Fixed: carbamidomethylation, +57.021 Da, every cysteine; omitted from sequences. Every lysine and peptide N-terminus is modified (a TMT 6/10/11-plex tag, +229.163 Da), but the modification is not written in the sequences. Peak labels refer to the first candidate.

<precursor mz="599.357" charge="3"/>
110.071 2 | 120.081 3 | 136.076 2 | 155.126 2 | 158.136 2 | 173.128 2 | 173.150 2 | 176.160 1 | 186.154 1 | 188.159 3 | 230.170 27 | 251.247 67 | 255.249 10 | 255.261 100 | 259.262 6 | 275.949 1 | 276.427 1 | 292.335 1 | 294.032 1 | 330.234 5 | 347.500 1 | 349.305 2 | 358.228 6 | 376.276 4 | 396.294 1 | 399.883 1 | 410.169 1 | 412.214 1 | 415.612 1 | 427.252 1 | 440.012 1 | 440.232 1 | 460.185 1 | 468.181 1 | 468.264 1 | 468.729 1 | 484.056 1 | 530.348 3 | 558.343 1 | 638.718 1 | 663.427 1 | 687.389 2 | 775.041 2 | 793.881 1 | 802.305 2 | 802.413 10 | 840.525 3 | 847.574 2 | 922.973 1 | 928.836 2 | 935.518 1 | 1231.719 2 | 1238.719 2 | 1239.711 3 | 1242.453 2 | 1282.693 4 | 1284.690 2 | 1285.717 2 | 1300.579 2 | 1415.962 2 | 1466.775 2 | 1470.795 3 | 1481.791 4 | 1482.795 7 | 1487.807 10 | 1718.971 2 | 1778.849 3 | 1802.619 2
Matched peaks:
mz,ion
230.170,intact tag
802.413,b5+
358.228,b1+
330.234,a1+
376.276,y1+
120.081,immonium F
530.348,a3+
1239.711,y6+ M+1
847.574,y3+
687.389,b4+
1238.719,y6+
427.252,b2-H2O+
558.343,b3+
First choice: QSIEDFNKK
Probability correct: 90%
Theoretical neutral mass: 1795.0448 Da
Backbone bonds with an ion: 6 of 8
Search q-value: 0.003
Order not shown by the fragments: S2-I3, N7-K8

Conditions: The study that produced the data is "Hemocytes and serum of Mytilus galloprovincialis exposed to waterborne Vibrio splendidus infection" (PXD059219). Organism(s): Mytilus galloprovincialis. Sample conditions: run type: fraction series; material: hemocytes; tmt mix: 5 control and 5 Vibrio splendidus infected pools; fraction: high pH fraction 5. The protease here was trypsin. Recorded on LTQ Orbitrap Elite.